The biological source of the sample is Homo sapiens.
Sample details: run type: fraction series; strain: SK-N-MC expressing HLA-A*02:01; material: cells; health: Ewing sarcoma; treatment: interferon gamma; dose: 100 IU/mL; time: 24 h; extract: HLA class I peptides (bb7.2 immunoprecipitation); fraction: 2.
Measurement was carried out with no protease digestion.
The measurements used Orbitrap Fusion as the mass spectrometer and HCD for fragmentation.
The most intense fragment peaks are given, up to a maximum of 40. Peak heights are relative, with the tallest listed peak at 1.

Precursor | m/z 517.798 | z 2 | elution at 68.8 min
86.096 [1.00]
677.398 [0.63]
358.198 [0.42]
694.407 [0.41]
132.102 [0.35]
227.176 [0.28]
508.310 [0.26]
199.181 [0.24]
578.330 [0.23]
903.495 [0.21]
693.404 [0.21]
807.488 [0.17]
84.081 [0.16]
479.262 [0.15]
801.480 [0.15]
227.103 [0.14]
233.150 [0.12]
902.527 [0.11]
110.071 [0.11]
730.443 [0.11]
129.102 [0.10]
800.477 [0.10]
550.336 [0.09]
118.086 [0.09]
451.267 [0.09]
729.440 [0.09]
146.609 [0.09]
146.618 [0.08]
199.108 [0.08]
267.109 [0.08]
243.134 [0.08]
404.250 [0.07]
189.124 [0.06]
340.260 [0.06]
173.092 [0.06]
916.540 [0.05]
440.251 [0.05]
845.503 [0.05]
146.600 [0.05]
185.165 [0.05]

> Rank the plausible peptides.
VLEHVVPEL
Confidence: high, 99%

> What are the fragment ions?
y1 (132.102), y3 (358.198), b4 (479.262), b5 (578.330), b6 (677.398), b8 (903.495), y2-H2O (243.134), a2 (185.165), a4 (451.267), a5 (550.336), int. PE-CO (199.108), int. PE (227.103), int. EH (267.109), imm(L/I) (86.096), imm(H) (110.071)

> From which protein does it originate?
Signal-induced proliferation-associated 1-like protein 1 (SIPA1L1, O43166), residues 573 to 581.